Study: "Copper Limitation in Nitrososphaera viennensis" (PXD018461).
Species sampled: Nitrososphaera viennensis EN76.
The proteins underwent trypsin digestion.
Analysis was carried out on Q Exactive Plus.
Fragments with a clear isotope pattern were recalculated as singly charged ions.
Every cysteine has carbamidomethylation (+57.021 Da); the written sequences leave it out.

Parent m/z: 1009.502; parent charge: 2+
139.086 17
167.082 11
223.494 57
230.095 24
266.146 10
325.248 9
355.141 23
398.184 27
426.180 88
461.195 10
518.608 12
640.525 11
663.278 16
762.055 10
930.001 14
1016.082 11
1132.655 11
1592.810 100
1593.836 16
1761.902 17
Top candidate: CPPAPYEAAMIISDILEK [possible, 60%]; or another sequence or form [possible, 40%]
Identified fragments:
1592.810  y14
355.141  b3 +CPP
426.180  b4 +A
230.095  a2
398.184  a4
663.278  internal PYEAAM